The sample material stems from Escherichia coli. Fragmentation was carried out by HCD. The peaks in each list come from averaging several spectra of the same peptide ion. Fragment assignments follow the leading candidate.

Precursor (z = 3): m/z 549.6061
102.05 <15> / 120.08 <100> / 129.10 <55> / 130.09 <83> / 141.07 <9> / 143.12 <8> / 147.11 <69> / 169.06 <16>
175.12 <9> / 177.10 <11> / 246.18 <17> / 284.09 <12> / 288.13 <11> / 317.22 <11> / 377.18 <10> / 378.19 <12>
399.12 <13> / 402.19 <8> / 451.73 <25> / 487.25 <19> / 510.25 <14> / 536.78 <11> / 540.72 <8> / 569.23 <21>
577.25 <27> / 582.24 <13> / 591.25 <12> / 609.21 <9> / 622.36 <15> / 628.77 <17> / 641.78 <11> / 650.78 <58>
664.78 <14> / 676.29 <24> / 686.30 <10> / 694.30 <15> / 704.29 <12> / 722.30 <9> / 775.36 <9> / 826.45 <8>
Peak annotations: 120.08 -> F immonium, 130.09 -> y1-NH3, 147.11 -> y1, 129.10 -> y1-H2O, 246.18 -> y2, 169.06 -> b2-H2O, 694.30 -> a7, 622.36 -> y6, 102.05 -> a1, 704.29 -> b7-H2O, 284.09 -> b3-H2O, 317.22 -> y3, 377.18 -> internal GTFA, 609.21 -> b6, 722.30 -> b7, 826.45 -> y8
Putative peptide: EGDDVALVGFGTFAVK with a sodium ion in place of a proton (+21.982 Da) (unlocalised) (probable, 90%)
From protein: DNA-binding protein HU-beta (hupB, P0ACF4)
Organism: Escherichia coli